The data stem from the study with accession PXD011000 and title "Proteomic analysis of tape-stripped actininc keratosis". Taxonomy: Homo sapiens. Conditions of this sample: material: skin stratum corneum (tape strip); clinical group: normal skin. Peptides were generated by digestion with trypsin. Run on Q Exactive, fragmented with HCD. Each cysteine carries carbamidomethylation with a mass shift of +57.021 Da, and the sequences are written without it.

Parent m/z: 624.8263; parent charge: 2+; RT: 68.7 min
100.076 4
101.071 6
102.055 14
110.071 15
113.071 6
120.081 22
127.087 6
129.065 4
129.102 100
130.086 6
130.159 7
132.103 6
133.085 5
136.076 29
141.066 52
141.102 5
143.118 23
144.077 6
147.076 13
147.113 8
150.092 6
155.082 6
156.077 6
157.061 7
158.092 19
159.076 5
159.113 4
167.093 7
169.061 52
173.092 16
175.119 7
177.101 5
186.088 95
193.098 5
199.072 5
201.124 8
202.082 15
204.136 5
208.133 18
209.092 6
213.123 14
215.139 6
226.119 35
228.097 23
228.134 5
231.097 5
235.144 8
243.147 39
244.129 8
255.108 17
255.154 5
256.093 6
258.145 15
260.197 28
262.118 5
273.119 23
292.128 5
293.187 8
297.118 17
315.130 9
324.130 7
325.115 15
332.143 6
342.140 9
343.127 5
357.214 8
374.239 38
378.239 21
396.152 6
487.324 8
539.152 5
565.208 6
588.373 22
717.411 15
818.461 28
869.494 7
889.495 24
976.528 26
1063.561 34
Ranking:
* ANSSATETINKL - 0.99
Chemical formula: C51H89N15O21; Error: +1.8 ppm; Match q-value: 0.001; Source protein: Desmoplakin (DSP, P15924); Taxon: Homo sapiens; Neutral mass: 1247.638 Da; Peptide ends: one end was not made by the enzyme; Order not shown by the fragments: A1-N2
Interpreted peaks: {"y1": 132.103, "y2": 260.197, "y3": 374.239, "y4": 487.324, "y5": 588.373, "y6": 717.411, "y7": 818.461, "y8": 889.495, "y9": 976.528, "y10": 1063.561, "b2": 186.088, "b3": 273.119, "y3-NH3": 357.214, "b2-NH3": 169.061, "b3-H2O": 255.108, "b3-NH3": 256.093, "b4-H2O": 342.140, "b4-NH3": 343.127, "a2": 158.092, "int. TET": 332.143, "imm. E": 102.055}